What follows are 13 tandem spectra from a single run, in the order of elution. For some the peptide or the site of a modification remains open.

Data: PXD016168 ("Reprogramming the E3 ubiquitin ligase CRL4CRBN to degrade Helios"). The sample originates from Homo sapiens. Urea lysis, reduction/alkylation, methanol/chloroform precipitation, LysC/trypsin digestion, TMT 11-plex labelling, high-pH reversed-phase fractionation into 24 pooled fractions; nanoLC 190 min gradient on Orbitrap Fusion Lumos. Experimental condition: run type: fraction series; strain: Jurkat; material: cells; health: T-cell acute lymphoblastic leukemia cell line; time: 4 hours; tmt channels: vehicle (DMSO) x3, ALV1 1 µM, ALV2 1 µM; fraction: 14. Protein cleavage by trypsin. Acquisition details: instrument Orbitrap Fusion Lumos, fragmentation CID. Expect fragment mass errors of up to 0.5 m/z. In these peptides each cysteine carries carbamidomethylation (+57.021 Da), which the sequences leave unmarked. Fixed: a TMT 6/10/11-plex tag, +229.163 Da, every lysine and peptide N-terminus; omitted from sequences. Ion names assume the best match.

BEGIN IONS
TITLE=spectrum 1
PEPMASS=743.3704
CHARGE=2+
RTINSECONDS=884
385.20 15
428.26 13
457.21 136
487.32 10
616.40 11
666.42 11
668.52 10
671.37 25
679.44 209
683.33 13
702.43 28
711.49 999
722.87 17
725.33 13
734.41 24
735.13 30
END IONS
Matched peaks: p-H2O++ = 734.41
Putative IDs:
- QEEEM(ox)M(ox)AK	90%
Error: +0.4 ppm
Protein's organism: Homo sapiens
Precursor neutral mass: 1484.726 Da

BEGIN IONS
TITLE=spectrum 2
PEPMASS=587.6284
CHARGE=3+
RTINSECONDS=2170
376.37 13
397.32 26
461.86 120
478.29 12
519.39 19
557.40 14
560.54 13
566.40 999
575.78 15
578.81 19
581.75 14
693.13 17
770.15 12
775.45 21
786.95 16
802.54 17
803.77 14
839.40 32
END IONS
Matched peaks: y4++ = 397.32, y5++ +E = 461.86, b5 = 839.40, y4-H2O = 775.45
Putative IDs:
- M(ox)SMEDENFRK	50%
- MSM(ox)EDENFRK	40%
Protein's organism: Homo sapiens
Precursor neutral mass: 1759.863 Da

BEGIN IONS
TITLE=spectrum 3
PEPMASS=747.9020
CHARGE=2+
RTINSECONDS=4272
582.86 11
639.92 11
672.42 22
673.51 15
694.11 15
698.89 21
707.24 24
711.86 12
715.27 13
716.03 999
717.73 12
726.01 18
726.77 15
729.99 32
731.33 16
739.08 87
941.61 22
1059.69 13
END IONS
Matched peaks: p-H2O++ = 739.08
Putative IDs:
- NM(ox)QITILTCR	60%
- something else	40%
Precursor neutral mass: 1493.789 Da

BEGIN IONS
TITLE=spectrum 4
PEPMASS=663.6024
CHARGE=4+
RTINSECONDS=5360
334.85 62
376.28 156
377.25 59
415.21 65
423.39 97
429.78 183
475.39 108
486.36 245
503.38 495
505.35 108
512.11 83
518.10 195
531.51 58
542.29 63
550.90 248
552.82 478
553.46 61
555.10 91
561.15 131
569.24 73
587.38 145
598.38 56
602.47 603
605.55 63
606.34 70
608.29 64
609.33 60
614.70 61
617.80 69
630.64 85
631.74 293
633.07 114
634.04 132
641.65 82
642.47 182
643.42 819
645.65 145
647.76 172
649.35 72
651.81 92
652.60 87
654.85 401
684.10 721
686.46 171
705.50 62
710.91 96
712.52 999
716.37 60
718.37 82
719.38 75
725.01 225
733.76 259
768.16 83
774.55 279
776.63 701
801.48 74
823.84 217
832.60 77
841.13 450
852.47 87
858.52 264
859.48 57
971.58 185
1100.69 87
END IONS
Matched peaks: y5++ = 423.39, y6++ +C = 503.38, y7++ +V = 552.82, y8++ +V = 602.47, y9++ +Y = 684.10, y10++ +G = 712.52, y10+++ = 475.39, y11++ +Q = 776.63, y11+++ = 518.10, y12++ +E = 841.13, y12+++ = 561.15, b2 +AN = 415.21, b3 +A = 486.36, b4 +T = 587.38, b5 +V = 686.46, b6 +D = 801.48, b7 +G = 858.52, b8 +L = 971.58, b9 +E = 1100.69, b11++ +QG = 643.42, b12++ +Y = 725.01, b13++ +V = 774.55, b14++ +V = 823.84, b7 iso1 = 859.48
Putative IDs:
- ANATVDGLEQGYVVCPSEKR	99%
Error: +0.5 ppm
Protein's organism: Homo sapiens
Precursor neutral mass: 2650.380 Da

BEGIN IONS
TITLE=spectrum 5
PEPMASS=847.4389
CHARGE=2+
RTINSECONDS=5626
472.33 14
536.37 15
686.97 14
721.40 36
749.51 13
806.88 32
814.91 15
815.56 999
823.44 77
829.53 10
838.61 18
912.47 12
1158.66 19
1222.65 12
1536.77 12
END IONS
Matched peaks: y2 +CK = 536.37, y7 = 1222.65, b2 +LE = 472.33, b4 +NY = 749.51, b5 +Y = 912.47, b7 +M(ox)V = 1158.66, a4 = 721.40
Putative IDs:
- LENYYM(ox)VCK	90%
Error: +0.7 ppm
Protein's organism: Homo sapiens
Precursor neutral mass: 1692.863 Da

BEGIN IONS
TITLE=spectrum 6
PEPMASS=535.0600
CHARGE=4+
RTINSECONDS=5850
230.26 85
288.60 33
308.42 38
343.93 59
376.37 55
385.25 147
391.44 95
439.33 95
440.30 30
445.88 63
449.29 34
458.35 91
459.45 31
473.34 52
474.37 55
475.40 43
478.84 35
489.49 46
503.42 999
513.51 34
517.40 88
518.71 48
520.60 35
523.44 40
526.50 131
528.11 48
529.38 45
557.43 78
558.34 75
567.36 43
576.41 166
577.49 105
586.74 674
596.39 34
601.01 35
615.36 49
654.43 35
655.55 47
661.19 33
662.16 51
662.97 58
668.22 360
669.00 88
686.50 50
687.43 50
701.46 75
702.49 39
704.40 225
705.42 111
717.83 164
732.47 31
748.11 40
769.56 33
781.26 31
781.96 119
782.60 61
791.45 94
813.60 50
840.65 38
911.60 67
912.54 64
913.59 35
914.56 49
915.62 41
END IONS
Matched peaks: y3 +TYR = 439.33, y4 +H = 576.41, y5 +Q = 704.40, y12++ = 840.65, b2 +DI = 458.35, b3 +V = 557.43, b5 +SG = 701.46, b7++ +LK = 586.74, b8++ +Y = 668.22, b9++ +V = 717.83, y5-NH3 = 687.43, a3 = 529.38, y11-H2O++ or b10++ = 781.96, b2 iso1 = 459.45, b5 iso1 = 702.49, y5 iso1 = 705.42
Putative IDs:
- DIVSGLKYVQHTYR	99%
Error: +0.5 ppm
Protein's organism: Homo sapiens
Precursor neutral mass: 2136.211 Da

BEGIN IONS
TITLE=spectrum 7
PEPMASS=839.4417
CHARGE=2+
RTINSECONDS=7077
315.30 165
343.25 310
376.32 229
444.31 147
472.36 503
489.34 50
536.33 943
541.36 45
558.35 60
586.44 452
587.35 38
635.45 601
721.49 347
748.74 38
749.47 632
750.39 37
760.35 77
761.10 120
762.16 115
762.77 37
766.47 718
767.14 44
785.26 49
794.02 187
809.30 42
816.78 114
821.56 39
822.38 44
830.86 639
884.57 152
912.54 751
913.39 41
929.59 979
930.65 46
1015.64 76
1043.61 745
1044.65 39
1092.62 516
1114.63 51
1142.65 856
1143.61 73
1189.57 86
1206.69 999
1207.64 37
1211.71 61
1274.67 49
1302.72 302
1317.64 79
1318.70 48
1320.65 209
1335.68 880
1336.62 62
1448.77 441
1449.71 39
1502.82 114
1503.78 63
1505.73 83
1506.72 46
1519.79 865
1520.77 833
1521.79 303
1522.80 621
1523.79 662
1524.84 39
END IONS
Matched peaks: y1 +K = 376.32, y2 +C = 536.33, y3 +V = 635.45, y4 +M = 766.47, y5 +Y = 929.59, y6 +Y = 1092.62, y7 +N = 1206.69, y8 +E = 1335.68, b1 +L = 343.25, b2 +E = 472.36, b3 +N = 586.44, b4 +Y = 749.47, b5 +Y = 912.54, b6 +M = 1043.61, b7 +V = 1142.65, b8 +C = 1302.72, y7-NH3 = 1189.57, y8-H2O = 1317.64, a1 = 315.30, a2 = 444.31, a3 = 558.35, a5 = 884.57, a6 = 1015.64, a7 = 1114.63, a8 = 1274.67, p-H2O++ = 830.86, b3 iso1 = 587.35, b4 iso1 = 750.39, b5 iso1 = 913.39, y5 iso1 = 930.65, b6 iso1 = 1044.65, b7 iso1 = 1143.61, y7 iso1 = 1207.64, y8 iso1 = 1336.62
Putative IDs:
- LENYYMVCK	99%
Error: +1.0 ppm
Protein's organism: Homo sapiens
Precursor neutral mass: 1676.869 Da

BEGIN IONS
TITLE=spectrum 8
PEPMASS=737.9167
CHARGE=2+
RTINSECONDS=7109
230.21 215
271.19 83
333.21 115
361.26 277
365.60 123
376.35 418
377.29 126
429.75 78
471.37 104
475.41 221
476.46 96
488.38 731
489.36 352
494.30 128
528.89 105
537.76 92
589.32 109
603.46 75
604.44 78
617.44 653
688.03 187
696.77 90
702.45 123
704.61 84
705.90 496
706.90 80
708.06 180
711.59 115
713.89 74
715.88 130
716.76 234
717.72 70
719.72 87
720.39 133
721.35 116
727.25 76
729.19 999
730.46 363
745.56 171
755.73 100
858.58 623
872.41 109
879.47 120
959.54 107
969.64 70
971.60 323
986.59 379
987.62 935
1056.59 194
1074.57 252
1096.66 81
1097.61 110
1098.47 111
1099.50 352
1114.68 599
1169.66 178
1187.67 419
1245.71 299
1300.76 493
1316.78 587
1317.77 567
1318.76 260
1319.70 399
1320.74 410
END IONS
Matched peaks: y4 = 488.38, y5 +E = 617.44, y6 +Q = 745.56, y7 +L = 858.58, y7++ = 429.75, y8 +Q = 986.59, y9 +Q = 1114.68, b1 +M = 361.26, b4 +QQL = 730.46, b6 +QE = 987.62, b7 +S = 1074.57, b8 +L = 1187.67, b9 +L = 1300.76, y2-NH3 = 271.19, y9-H2O = 1096.66, y9-NH3 = 1097.61, b7-H2O = 1056.59, b8-H2O = 1169.66, a1 = 333.21, a3 = 589.32, a4 = 702.45, a6 = 959.54, y4-NH3 or b2-H2O = 471.37, p-H2O++ = 729.19
Putative IDs:
- MQQLQESLLR	99%
Error: +0.8 ppm
Protein's organism: Homo sapiens
Precursor neutral mass: 1473.819 Da

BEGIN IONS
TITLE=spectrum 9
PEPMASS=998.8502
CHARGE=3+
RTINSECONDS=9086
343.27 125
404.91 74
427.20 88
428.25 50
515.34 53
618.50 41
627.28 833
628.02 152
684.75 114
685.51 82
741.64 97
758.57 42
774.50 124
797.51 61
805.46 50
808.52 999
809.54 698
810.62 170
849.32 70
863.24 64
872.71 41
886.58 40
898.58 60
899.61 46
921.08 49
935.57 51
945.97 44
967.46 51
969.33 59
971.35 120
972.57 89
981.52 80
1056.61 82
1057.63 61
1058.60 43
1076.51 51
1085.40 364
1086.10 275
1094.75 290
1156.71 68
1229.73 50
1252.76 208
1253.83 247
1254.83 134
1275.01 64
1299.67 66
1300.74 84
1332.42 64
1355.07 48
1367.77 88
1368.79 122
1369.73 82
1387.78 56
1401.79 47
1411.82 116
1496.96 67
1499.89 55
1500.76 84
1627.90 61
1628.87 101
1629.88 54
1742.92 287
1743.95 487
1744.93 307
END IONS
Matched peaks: y4 = 515.34, y7 +PPV = 808.52, y7++ = 404.91, y11 = 1252.76, y11++ = 627.28, y12 +D = 1367.77, b1 +L = 343.27, b6 = 797.51, b7 +T = 898.58, b9 +SA = 1056.61, b12 +GDA = 1299.67, b14 +SL = 1499.89, b15 +Q = 1627.90, b16 +D = 1742.92, b8-H2O = 967.46, b14-H2O++ = 741.64, b20-H2O++ = 1085.40, b26-H2O++ = 1401.79, b13-H2O++ or y12++ = 684.75, b9 iso1 = 1057.63
Putative IDs:
- LPGDGQTSAGDASLQDPPSYPPVQVIR	90%
Error: -0.3 ppm
Protein's organism: Homo sapiens
Precursor neutral mass: 2993.529 Da

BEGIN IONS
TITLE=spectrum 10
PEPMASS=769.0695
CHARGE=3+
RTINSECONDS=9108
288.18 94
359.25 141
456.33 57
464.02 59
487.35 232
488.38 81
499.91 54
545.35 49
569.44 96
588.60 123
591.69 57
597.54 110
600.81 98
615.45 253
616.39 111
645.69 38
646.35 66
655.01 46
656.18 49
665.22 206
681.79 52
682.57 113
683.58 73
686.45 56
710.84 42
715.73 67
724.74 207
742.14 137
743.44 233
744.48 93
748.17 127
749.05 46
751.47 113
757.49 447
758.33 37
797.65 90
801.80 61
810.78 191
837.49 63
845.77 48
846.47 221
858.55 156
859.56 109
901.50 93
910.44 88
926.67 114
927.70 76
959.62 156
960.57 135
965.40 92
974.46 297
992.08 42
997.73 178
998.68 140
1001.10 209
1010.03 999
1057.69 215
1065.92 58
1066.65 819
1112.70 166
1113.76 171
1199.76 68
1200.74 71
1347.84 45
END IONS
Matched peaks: y2 +LR = 288.18, y3 +A = 359.25, y4 +Q = 487.35, y5 +Q = 615.45, y6 +A = 686.45, y7 +G = 743.44, y8 +D = 858.55, y9 +T = 959.62, y11++ +SM(ox) = 597.54, y12++ +D = 655.01, b2 +II = 456.33, b3 +I = 569.44, b4 +L = 682.57, b5 +D = 797.65, b6 +E = 926.67, b7 +A = 997.73, b8 +D = 1112.70, b9 +S = 1199.76, b9++ = 600.81, b11++ +M(ox)T = 724.74, b13++ +DG = 810.78, b15++ +AQ = 910.44, b16++ +Q = 974.46, y11-H2O++ = 588.60, y4 iso1 = 488.38, y5 iso1 = 616.39, y7 iso1 = 744.48, y8 iso1 = 859.56, b6 iso1 = 927.70, b7 iso1 = 998.68
Putative IDs:
- IIILDEADSM(ox)TDGAQQALR	99%
Error: +1.4 ppm
Protein's organism: Homo sapiens
Precursor neutral mass: 2304.187 Da

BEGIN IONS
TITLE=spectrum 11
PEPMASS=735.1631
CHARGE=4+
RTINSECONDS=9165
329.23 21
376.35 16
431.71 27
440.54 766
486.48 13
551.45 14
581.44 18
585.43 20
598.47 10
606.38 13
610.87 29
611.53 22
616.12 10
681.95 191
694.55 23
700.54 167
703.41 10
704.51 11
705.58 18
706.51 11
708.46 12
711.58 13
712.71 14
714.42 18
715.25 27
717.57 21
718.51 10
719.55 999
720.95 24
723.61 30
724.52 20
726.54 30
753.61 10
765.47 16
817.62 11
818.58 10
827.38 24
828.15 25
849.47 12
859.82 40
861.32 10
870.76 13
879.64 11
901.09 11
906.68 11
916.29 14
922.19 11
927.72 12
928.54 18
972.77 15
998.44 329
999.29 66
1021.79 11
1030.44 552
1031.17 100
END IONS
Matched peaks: y3 +PGR = 329.23, y8++ = 440.54, y11++ +IID = 610.87, b3 +QQV = 585.43, b13++ = 859.82, b16++ +IID = 1030.44, y6-NH3 = 694.55, b4-NH3 = 715.25, b5-H2O = 827.38
Putative IDs:
- QQVFIM(ox)AATNRPDIIDPAILRPGR	90%
Error: +0.4 ppm
Protein's organism: Homo sapiens
Precursor neutral mass: 2936.623 Da

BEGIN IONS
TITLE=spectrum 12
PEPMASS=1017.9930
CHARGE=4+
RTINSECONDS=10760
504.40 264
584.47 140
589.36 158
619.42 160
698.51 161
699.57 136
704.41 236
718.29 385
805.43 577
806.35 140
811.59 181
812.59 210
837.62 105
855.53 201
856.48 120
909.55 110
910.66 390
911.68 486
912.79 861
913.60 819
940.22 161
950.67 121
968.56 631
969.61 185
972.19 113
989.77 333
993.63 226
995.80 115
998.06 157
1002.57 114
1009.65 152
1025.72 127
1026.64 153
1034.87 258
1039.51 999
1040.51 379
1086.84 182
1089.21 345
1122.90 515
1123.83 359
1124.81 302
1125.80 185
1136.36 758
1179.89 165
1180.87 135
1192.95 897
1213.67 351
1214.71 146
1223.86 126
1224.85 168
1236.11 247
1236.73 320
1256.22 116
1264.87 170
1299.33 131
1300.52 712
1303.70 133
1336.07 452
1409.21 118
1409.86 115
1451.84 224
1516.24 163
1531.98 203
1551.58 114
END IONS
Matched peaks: y5 = 589.36, y6 +D = 704.41, y7 +T = 805.43, y8 +Y = 968.56, y9 +A = 1039.51, y21++ = 1122.90, b6 = 993.63, b8 +GY = 1213.67, b16++ = 1086.84, b17++ +V = 1136.36, b18++ +L = 1192.95, b19++ +S = 1236.11, b20++ +G = 1264.87, b22++ +AA = 1336.07, b23++ +M(ox) = 1409.21, b26++ +NVA = 1551.58, y24++ or b21++ = 1300.52, y7 iso1 = 806.35, y8 iso1 = 969.61, y9 iso1 = 1040.51, b8 iso1 = 1214.71
Putative IDs:
- QFCQTVGYPCVVRPSYVLSGAAM(ox)NVAYTDGDLER	90%
Error: +1.1 ppm
Protein's organism: Homo sapiens
Precursor neutral mass: 4067.943 Da

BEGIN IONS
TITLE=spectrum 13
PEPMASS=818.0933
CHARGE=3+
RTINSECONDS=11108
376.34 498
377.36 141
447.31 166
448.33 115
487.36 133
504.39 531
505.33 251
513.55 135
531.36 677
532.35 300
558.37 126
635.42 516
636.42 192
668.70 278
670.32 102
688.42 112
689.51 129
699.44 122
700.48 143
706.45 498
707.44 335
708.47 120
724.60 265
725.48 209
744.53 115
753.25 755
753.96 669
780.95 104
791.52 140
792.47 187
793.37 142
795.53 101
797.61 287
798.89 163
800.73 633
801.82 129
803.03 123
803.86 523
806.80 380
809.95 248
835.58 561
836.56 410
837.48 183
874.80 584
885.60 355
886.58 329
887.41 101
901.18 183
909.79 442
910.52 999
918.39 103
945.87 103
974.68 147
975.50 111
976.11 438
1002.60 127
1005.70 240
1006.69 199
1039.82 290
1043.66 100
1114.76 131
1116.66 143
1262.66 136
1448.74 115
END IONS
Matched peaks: y1 +K = 376.34, y2 +Q = 504.39, y3 +M = 635.42, y4 +A = 706.45, y5 +E = 835.58, y7 +GL = 1005.70, y10++ +M(ox)DA = 670.32, b3 +TSL = 531.36, b5 +PA = 699.44, b6 +W = 885.60, b8 +SA = 1043.66, b9 +A = 1114.76, b12++ +M(ox)DA = 724.60, b13++ +G = 753.25, b16++ +LEA = 909.79, y2-NH3 = 487.36, y4-H2O = 688.42, b14-H2O++ = 800.73, y1 iso1 = 377.36, b3 iso1 = 532.35, y3 iso1 = 636.42
Putative IDs:
- TSLPAWSAAM(ox)DAGLEAMQK	99%
Error: +1.5 ppm
Protein's organism: Homo sapiens
Precursor neutral mass: 2451.258 Da